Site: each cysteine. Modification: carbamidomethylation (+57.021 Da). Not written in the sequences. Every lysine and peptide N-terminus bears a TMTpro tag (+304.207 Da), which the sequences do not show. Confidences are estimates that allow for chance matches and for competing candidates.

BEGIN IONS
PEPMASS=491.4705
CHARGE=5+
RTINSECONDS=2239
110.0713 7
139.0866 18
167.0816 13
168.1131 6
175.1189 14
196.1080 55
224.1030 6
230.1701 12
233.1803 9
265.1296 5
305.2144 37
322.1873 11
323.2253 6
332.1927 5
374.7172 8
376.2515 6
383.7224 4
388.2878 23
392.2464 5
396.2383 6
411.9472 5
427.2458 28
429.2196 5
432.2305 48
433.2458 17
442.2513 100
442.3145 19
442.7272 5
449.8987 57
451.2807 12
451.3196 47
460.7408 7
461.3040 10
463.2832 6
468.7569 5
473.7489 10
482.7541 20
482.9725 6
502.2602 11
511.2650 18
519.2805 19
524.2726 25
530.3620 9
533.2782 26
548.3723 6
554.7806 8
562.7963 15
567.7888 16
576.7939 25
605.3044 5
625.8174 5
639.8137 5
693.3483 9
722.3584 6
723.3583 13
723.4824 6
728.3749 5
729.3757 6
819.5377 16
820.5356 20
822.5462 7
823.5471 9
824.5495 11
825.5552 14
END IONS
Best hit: RASEDTTSGS(ph)PPKK - 80%; RASEDTTS(ph)GSPPKK - 10%; RASEDTT(ph)SGSPPKK - 5%
Protein: Apoptosis inhibitor 5 (API5, Q9BZZ5)
Protein positions: 455-468
Organism: Homo sapiens
Peaks accounted for, assuming the first: 432.2305 (b5++), 451.3196 (y1), 305.2144 (whole tag), 533.2782 (b7++), 576.7939 (b8++), 524.2726 (b7-H2O++), 482.7541 (b6++), 442.3145 (y2++), 567.7888 (b8-H2O++), 473.7489 (b6-H2O++), 374.7172 (b4++), 639.8137 (b10-H3PO4++), 605.3044 (b9++)

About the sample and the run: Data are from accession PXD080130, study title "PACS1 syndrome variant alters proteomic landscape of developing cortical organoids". Sample organism: Homo sapiens. Experimental condition: material: cortical organoids. The digestion used trypsin. Spectra from Orbitrap Fusion Lumos, fragmentation method HCD.